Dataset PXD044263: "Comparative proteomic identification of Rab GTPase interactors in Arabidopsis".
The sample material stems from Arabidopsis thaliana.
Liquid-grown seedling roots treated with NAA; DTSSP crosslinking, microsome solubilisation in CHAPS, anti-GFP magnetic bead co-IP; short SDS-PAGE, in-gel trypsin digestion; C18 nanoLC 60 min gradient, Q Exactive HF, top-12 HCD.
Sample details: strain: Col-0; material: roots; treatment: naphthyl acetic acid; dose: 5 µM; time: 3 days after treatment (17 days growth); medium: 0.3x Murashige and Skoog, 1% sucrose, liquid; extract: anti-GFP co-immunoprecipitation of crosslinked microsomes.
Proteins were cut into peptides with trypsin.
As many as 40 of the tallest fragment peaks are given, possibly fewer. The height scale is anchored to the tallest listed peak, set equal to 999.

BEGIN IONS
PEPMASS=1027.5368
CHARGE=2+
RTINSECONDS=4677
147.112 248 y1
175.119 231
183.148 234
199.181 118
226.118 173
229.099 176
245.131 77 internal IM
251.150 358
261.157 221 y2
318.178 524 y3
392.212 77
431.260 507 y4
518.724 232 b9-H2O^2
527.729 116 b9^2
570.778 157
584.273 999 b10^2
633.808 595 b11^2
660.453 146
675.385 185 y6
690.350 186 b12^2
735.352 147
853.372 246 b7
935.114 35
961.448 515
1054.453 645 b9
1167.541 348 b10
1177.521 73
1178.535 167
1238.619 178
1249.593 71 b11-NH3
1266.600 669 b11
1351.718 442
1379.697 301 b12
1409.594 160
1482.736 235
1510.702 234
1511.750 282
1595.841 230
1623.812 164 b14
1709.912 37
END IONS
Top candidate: ELRDH(ox)ADSNIVIMLIGNK
How sure: favoured
Observed mass: 2053.059 Da